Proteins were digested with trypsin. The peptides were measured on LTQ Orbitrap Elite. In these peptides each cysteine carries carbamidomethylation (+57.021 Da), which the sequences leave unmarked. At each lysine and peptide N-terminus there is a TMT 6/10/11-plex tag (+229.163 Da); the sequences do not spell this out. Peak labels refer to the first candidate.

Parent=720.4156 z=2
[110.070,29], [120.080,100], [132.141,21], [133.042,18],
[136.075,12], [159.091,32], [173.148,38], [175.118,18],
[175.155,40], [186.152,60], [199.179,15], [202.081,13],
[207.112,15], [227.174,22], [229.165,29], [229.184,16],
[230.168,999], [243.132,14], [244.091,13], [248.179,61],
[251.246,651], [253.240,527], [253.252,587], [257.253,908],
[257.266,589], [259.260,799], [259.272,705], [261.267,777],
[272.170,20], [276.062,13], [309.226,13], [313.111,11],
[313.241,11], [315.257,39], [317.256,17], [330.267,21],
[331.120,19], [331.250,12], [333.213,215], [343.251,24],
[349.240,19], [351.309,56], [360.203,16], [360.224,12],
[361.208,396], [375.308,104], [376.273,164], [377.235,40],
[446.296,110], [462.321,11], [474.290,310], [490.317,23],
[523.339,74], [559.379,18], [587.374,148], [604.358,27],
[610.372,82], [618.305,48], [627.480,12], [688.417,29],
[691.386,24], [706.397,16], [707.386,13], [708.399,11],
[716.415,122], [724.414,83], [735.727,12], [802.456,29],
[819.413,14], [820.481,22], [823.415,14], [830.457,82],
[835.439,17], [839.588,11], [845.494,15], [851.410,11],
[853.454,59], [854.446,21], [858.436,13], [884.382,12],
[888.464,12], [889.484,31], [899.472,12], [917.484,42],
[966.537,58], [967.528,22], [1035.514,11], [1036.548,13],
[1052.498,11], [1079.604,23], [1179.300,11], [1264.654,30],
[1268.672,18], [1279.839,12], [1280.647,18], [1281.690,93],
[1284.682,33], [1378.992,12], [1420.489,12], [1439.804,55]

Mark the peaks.
F immonium: 120.080
whole tag: 230.168
ENS-H2O internal: 313.111
ENS internal: 331.120
a1: 333.213
b1: 361.208
y1: 376.273
a2: 446.296
b2: 474.290
y2: 523.339
a3: 559.379
b3: 587.374
y3: 610.372
a4: 688.417
y4-H2O: 706.397
y4-NH3: 707.386
b4: 716.415
y4: 724.414
b5: 830.457
y5-H2O: 835.439
y5: 853.454
b6-H2O: 899.472
b6: 917.484
y6: 966.537

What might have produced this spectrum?
MLLENSFK
Match confidence: 99%

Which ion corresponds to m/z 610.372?
What appears at m/z 610.372 is y3, namely the last 3 residues (SFK), charge 1+.